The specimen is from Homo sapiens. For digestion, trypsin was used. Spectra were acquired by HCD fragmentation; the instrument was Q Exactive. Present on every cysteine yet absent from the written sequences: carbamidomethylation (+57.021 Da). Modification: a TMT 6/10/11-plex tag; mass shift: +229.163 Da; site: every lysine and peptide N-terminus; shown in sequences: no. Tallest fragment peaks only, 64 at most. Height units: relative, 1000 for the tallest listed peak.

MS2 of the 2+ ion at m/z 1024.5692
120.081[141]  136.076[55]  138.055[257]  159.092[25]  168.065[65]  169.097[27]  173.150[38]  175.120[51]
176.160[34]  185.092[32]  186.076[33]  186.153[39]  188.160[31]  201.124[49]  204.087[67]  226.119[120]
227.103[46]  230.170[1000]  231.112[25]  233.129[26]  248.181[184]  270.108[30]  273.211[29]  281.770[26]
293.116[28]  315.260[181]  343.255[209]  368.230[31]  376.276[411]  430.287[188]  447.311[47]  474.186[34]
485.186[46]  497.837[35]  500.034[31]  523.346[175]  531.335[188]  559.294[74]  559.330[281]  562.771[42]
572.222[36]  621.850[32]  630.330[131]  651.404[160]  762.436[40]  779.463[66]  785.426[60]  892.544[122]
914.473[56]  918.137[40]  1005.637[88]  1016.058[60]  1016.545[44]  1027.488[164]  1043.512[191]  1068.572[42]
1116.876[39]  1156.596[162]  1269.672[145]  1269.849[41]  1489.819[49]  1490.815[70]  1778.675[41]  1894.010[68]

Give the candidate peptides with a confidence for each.
1. LSEPEEELLQQFK 99%

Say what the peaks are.
Imm-F at 120.081, int. EP at 227.103, whole tag at 230.170, a1 at 315.260, b1 at 343.255, y1 at 376.276, b2 at 430.287, int. EPEE at 485.186, y2 at 523.346, a3 at 531.335, b3 at 559.330, y3 at 651.404, y4-NH3 at 762.436, y4 at 779.463, b5 at 785.426, y5 at 892.544, b6 at 914.473, y6 at 1005.637, precursor-NH3++ at 1016.058, b7 at 1043.512, b8 at 1156.596, b9 at 1269.672, y10 at 1489.819, y10 M+1 at 1490.815

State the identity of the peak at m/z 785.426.
At m/z 785.426 the ion is b5, which denotes the first 5 residues (LSEPE), charge 1+.

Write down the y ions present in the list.
y1, y2, y3, y4, y5, y6 and y10.

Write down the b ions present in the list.
b1, b2, b3, b5, b6, b7, b8 and b9.